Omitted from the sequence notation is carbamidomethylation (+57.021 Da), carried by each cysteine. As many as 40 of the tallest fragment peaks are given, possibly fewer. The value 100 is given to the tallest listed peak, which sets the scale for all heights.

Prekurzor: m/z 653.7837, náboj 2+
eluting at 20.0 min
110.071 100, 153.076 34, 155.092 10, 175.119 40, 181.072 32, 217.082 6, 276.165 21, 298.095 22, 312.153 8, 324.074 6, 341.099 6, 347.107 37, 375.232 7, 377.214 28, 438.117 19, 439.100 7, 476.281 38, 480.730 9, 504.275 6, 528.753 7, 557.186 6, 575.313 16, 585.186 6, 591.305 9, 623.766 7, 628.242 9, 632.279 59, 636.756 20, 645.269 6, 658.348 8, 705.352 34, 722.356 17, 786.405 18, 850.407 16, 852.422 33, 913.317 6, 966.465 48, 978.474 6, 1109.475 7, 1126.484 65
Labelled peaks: 175.119 y1 | 276.165 y2 | 377.214 y3 | 476.281 y4 | 591.305 y5 | 705.352 y6 | 852.422 y7 | 966.465 y8 | 1126.484 y9 | 181.072 b1 | 341.099 b2 | 1109.475 y9-NH3 | 438.117 b3-NH3 | 585.186 b4-NH3 | 913.317 b7-NH3 | 153.076 a1 | 645.269 prec-NH3++ | 110.071 immonium H
Peptide matches:
1. [Carbamyl]-HCNFNDVTTR [99%]
Modifications: carbamylation on the N-terminus
Elemental formula: C52H79N19O19S
Theoretical neutral mass: 1305.5520 Da
Explained intensity: 64%
Neutral mass: 1305.553 Da
Residues the ladder does not order: none

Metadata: The biological material was derived from Homo sapiens. Conditions of this sample: material: urine; clinical group: healthy; extract: protein fraction (ultrafiltration retentate, digested); fraction: fraction 3-5; method: LC-MS/MS, Q Exactive. Fragmented by HCD.